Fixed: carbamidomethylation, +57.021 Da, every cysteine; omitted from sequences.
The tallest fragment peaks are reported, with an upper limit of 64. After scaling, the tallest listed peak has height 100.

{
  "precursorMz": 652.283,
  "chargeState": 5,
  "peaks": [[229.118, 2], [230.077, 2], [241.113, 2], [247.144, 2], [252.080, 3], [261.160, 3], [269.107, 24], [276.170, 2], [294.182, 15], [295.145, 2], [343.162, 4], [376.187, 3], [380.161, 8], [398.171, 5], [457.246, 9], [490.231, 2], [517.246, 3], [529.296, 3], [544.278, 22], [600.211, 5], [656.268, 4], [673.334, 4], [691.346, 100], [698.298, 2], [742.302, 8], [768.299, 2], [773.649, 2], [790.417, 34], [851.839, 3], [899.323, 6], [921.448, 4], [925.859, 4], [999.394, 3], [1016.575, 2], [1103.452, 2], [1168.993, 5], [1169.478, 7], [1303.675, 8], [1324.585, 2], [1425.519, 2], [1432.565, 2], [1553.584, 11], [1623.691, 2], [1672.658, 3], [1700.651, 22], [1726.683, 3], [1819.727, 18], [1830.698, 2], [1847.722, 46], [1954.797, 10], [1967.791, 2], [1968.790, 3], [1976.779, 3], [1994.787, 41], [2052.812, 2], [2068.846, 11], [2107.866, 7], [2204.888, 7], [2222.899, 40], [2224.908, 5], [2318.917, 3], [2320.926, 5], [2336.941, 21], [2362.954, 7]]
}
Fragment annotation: 294.18: y2 +FK, 457.25: y3 +Y, 544.28: y4 +S, 691.35: y5 +F, 790.42: y6 +V, 921.45: y7 +M, 269.11: b2 +MH, 600.21: b5 +SED, 899.32: b8 +SPD, 1425.52: b12, 1553.58: b13 +Q, 1700.65: b14 +F, 1847.72: b15 +F, 1994.79: b16 +F, 2107.87: b17 +L, 2222.90: b18 +D, 2336.94: b19 +N, 276.17: y2-H2O, 673.33: y5-H2O, 1830.70: b15-NH3, 1976.78: b16-H2O, 2204.89: b18-H2O, 2318.92: b19-H2O, 241.11: a2, 1672.66: a14, 1819.73: a15, 229.12: int LD, 230.08: int DN, 247.14: int VF, 261.16: int FL, 295.15: int FF, 343.16: int LDN, 376.19: int FLD, 380.16: int FSY-H2O, 398.17: int FSY, 490.23: int FLDN
Suggested sequence: MHSEDSPDHHDHQFFFLDNMVFSYFK (confidence 0.99)
Modified residues: none
Elemental formula: C149H197N37O43S2
Monoisotopic mass: 3256.3807 Da
Bonds covered: 16 of 25
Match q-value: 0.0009
Source protein: Hemopexin (hpx, Q6PHG2)
Taxon: Danio rerio
Order not shown by the fragments: M1-H2, S3-D5, S6-D8, H9-H12, F25-K26

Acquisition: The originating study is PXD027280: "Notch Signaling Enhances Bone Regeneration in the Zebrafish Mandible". Species: Danio rerio. The protease used was trypsin. The mass spectrometer was Q Exactive HF. Multiply charged fragments may be listed at their singly charged m/z, since the data were charge-deconvoluted.